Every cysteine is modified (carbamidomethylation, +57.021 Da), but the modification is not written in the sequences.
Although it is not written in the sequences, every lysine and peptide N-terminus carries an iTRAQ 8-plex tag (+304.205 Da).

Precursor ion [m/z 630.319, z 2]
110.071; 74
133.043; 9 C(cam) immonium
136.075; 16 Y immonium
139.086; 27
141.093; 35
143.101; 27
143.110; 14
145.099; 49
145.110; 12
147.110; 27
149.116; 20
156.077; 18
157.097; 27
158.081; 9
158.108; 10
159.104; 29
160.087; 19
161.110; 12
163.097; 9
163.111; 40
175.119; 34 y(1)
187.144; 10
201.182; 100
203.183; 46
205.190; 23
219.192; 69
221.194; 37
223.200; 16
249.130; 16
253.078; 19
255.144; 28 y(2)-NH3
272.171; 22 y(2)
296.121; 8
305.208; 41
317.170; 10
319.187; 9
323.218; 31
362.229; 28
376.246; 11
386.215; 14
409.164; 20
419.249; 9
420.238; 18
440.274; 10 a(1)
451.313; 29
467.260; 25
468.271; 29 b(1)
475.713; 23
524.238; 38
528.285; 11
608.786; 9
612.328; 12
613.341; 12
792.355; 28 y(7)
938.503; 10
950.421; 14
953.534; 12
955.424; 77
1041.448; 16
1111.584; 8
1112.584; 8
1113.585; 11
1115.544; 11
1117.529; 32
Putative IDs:
- YSSSCVPR: good, 90%
Molecular formula: C46[13C]7H86N15[15N]O17S
Calculated mass: 1258.6283 Da
Explained intensity: 11%
Observed mass: 1258.623 Da

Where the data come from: Sample: Penaeus vannamei. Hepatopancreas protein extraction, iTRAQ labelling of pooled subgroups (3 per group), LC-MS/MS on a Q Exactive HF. Recorded for this sample: material: hepatopancreas; treatment: white spot syndrome virus infection; time: 12 h post infection. enzyme=trypsin. Source instrument: Q Exactive HF.